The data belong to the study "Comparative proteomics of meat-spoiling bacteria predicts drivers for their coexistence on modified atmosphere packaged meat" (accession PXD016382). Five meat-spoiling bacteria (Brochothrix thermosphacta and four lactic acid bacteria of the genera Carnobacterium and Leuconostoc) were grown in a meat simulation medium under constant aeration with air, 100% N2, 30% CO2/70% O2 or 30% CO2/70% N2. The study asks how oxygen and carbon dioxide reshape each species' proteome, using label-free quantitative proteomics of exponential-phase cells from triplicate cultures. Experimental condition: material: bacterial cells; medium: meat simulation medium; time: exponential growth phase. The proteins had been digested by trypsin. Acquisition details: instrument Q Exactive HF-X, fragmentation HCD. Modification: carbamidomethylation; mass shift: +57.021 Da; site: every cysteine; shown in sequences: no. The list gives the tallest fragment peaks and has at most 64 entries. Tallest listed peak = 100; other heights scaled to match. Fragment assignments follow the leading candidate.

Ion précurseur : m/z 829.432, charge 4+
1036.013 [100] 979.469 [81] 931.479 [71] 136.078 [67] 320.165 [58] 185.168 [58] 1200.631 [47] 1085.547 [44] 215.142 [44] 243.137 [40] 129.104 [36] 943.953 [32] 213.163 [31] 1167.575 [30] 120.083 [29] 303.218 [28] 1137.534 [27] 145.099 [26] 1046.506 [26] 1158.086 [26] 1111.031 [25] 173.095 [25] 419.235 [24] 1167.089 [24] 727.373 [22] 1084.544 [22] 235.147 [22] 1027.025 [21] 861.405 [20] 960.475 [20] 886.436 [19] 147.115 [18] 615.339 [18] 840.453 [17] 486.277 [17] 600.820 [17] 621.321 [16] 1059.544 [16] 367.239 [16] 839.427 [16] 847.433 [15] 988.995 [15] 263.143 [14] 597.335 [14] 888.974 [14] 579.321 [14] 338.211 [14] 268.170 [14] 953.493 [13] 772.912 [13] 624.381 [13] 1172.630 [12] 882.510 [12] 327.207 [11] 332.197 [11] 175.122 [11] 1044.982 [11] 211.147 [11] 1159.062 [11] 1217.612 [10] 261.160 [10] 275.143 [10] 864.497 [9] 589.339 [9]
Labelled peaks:
| m/z | ion |
|---|---|
| 136.078 | immonium Y |
| 175.122 | y(1) |
| 215.142 | a(2) |
| 243.137 | b(2) |
| 268.170 | PGI internal |
| 303.218 | y(2) |
| 338.211 | b(3)-H2O |
| 367.239 | PGIV internal |
| 597.335 | b(6)-H2O |
| 600.820 | y(10) 2+ |
| 615.339 | b(6) |
| 621.321 | y(16) 3+ |
| 847.433 | y(14) 2+ |
| 864.497 | b(9)-H2O |
| 882.510 | b(9) |
| 931.479 | y(16) 2+ |
| 988.995 | y(17) 2+ |
| 1046.506 | y(18) 2+ |
| 1111.031 | y(19) 2+ |
| 1159.062 | y(20)-NH3 2+ |
| 1167.575 | y(20) 2+ |
| 1200.631 | y(10) |
Possible peptides: {"EILSTAPGIVLEDDPATQTYPQALNCVDKR": "high, 90%"}
PTMs: only the fixed ones | Calculated monoisotopic mass: 3313.6500 Da | Explained intensity: 35% | Species: Brochothrix thermosphacta | Precursor neutral mass: 3313.699 Da | Stretches of unproven order: E1-I2, L3-A6, P7-I9, P15-A16, T17-Y20, P21-D28
Apparently also in the isolation window: IPFQLVVGDEEVANK, charge 2, m/z 829.45; its peaks: y(1) 147.115, b(2) 211.147, y(2) 261.160, y(3) 332.197, b(4) 486.277, y(8) 861.405, y(9) 960.475, y(10) 1059.544, y(11) 1172.630